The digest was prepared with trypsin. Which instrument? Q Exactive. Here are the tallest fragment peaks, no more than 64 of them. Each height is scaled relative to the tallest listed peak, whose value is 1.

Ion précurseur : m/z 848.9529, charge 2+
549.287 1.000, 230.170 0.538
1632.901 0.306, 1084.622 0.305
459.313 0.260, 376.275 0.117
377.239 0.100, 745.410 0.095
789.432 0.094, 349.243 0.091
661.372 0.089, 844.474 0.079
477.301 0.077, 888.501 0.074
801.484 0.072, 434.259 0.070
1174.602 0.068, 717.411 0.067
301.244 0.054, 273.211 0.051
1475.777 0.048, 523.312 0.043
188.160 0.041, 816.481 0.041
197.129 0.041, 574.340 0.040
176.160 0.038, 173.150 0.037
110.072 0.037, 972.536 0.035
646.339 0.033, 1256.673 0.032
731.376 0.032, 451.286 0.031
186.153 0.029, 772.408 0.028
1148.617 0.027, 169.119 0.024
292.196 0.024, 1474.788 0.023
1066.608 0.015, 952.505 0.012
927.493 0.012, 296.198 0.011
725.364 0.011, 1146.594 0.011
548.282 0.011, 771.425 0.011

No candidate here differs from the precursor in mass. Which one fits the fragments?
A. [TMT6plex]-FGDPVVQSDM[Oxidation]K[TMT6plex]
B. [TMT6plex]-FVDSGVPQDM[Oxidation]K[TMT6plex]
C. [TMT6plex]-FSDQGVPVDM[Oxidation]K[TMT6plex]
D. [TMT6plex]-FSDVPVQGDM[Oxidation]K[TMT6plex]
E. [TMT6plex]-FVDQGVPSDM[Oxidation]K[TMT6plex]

The answer is [TMT6plex]-FGDPVVQSDM[Oxidation]K[TMT6plex], option A. Ion matches (b and y): 13 for A, 4 for B, 4 for C, 4 for D and 6 for E.

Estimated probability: 99%
Interpreted peaks: [(197.129, "int(PV)"), (230.170, "cleaved tag"), (296.198, "int(PVV)"), (349.243, "a1"), (376.275, "y1"), (377.239, "b1"), (434.259, "b2"), (459.313, "y2-CH4SO"), (523.312, "y2"), (549.287, "b3"), (574.340, "y3-CH4SO"), (646.339, "b4"), (661.372, "y4-CH4SO"), (717.411, "a5"), (725.364, "y4"), (745.410, "b5"), (789.432, "y5-CH4SO"), (816.481, "a6"), (844.474, "b6"), (888.501, "y6-CH4SO"), (952.505, "y6"), (972.536, "b7"), (1084.622, "y8-CH4SO"), (1146.594, "a9"), (1148.617, "y8"), (1174.602, "b9"), (1256.673, "y10-CH4SO")]